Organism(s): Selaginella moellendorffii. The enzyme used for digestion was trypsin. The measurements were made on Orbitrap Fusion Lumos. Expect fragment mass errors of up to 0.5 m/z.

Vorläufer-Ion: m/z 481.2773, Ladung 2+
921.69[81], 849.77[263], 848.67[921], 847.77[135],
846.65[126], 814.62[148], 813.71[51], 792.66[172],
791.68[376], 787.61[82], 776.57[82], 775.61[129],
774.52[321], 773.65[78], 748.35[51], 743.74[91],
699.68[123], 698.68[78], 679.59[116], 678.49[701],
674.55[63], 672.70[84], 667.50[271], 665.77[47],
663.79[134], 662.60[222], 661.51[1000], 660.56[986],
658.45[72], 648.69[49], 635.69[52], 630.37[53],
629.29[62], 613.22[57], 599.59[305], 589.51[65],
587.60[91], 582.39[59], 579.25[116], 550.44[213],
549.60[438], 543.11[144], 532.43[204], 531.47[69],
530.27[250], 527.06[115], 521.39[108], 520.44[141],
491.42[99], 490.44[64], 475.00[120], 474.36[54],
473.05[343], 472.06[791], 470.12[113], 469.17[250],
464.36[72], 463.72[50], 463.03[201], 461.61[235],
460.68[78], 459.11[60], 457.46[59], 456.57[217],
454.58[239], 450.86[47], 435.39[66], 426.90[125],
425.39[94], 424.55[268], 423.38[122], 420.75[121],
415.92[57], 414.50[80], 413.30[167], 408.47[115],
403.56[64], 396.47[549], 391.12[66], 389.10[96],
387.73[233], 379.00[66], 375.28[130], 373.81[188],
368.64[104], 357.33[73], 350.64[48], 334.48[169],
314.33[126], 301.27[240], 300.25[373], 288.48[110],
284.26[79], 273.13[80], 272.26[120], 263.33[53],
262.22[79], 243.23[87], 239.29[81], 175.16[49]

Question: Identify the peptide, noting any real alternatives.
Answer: IGLENFIR, almost certain, 99%

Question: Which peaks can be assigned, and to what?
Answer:
m/z 848.67: y7+
m/z 472.06: p-H2O++
m/z 678.49: y5+
m/z 396.47: y6++
m/z 549.60: y4+
m/z 791.68: y6+
m/z 849.77: y7+ M+1
m/z 550.44: y4+ M+1
m/z 792.66: y6+ M+1
m/z 413.30: b4+
m/z 679.59: y5+ M+1
m/z 288.48: y2+
m/z 787.61: b7+
m/z 284.26: b3+
m/z 773.65: y6-H2O+
m/z 435.39: y3+
m/z 674.55: b6+
m/z 175.16: y1+